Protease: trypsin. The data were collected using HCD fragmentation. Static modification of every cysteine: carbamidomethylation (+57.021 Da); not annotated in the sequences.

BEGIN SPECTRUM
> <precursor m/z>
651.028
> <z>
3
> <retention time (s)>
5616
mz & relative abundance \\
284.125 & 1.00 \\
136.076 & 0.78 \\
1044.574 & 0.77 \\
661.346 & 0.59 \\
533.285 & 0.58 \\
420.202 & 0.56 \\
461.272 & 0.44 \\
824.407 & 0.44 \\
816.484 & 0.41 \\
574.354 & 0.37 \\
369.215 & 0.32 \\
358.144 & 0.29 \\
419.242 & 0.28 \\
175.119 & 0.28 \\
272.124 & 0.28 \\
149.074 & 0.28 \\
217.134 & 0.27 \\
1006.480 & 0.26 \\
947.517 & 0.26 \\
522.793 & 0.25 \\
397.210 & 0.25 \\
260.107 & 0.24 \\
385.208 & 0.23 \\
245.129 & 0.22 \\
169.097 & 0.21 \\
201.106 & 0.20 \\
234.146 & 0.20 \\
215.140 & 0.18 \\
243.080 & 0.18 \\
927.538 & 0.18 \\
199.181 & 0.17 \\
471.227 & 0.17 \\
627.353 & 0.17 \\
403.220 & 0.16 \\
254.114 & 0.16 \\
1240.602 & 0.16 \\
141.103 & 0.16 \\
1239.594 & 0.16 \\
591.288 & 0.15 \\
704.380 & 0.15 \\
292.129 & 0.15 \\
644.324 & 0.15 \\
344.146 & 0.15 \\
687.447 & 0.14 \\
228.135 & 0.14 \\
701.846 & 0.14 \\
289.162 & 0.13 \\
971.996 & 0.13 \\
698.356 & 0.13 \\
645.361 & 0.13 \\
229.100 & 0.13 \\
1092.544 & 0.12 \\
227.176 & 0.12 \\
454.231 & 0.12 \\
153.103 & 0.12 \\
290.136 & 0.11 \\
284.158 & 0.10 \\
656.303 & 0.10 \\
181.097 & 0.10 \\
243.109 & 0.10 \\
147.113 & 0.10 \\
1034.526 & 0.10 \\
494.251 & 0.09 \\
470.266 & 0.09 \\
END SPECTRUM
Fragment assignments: y1+ 147.113; int. LGG 228.135; y2+ 234.146; b3-H2O+ 272.124; b3+ 290.136; int. PME 358.144; b4-H2O+ 385.208; b4+ 403.220; y5+ 461.272; int. PMEI 471.227; y10++ 522.793; y6+ 574.354; y7+ 687.447; y8+ 816.484; y9+ 947.517; y10+ 1044.574
Top candidate: TSTIIFPFPMEILGGISK
Confidence: 99%
Modified residues: none
Elemental formula: C92H147N19O25S
Share of listed intensity explained: 28%
Observed mass: 1950.062 Da